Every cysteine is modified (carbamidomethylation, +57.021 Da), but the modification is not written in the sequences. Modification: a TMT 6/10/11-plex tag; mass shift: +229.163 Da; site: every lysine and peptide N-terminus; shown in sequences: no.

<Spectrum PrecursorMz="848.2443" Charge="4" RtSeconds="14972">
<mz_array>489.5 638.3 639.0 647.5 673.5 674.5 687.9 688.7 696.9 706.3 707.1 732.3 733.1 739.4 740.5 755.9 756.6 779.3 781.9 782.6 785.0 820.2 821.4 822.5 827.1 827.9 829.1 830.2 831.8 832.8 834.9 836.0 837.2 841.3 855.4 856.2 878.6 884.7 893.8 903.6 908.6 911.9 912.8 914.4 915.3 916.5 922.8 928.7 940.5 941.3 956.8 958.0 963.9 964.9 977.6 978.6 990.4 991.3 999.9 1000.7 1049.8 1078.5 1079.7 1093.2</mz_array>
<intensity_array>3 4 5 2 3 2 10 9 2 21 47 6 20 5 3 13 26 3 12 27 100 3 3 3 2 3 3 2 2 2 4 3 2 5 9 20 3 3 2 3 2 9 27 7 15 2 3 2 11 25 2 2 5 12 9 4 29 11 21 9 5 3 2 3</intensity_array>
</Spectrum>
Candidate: YVSLEGVTQSVAVFLGVPFAKPPLGSLR - fairly high
Mods: only the fixed ones | Formula: C154[13C]8H259N35[15N]2O41 | Calculated monoisotopic mass: 3388.9528 Da | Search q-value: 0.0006 | Protein: Liver carboxylesterase 1F (Ces1f, Q64573) | Species: Rattus norvegicus | Precursor neutral mass: 3388.948 Da | Residues whose order the peaks leave open: Y1-E5, Q9-F14, P18-K21, P22-R28
Interpreted peaks:
y11++: 706.3
y7: 739.4
y7 isotope: 740.5
y12++: 755.9
y13++: 785.0
b5: 821.4
b14++: 855.4
b6: 878.6
b15++: 911.9
b16++: 940.5
b7: 977.6
b7 isotope: 978.6
b17++: 990.4
y17++ or y27+++: 999.9
b8: 1078.5

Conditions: Species: Rattus norvegicus. Sample conditions: strain: Han Wistar (RjHan:WI); time: 12 weeks on diet; diet: CDAA and CSAA animals mixed in one TMT plex. Proteolysis was carried out with trypsin. Spectra were acquired by CID fragmentation; the instrument was Orbitrap Fusion Lumos. Fragments were measured at unit resolution, so match them within 0.5 m/z.